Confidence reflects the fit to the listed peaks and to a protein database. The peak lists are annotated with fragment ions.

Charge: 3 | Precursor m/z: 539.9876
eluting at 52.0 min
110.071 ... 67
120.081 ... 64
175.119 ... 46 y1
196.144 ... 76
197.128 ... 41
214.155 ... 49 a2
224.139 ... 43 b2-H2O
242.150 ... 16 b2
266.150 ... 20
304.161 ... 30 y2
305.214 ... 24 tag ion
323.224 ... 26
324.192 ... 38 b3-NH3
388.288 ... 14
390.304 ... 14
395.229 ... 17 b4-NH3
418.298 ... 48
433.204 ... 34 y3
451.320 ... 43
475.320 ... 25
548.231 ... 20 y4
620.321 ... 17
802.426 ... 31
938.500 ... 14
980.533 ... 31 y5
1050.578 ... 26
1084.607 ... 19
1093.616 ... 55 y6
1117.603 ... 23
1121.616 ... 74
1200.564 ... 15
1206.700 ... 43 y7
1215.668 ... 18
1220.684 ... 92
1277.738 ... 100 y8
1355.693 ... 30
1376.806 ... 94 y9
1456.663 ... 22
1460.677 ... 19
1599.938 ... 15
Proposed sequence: QLVALLK(+304.21)DEER (prob. 0.99)
Formula: C65[13C]7H125N17[15N]2O22
Bonds covered: 9 of 10
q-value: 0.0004
Protein match: Epsin-2 (Epn2, Q9Z1Z3)
Protein positions: 129-139
Observed mass: 1616.941 Da
Residues the ladder does not order: Q1-L2

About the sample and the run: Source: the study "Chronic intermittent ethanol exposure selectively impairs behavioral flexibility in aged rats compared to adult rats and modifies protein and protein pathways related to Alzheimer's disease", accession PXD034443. The analysed material came from Rattus norvegicus. Sample details: material: hippocampus; time: young adult (8 weeks old at start); tmt mix: ethanol gavage and water gavage rats; fraction: 23. The peptides come from proteins digested with trypsin. What were the spectra measured on? Q Exactive HF.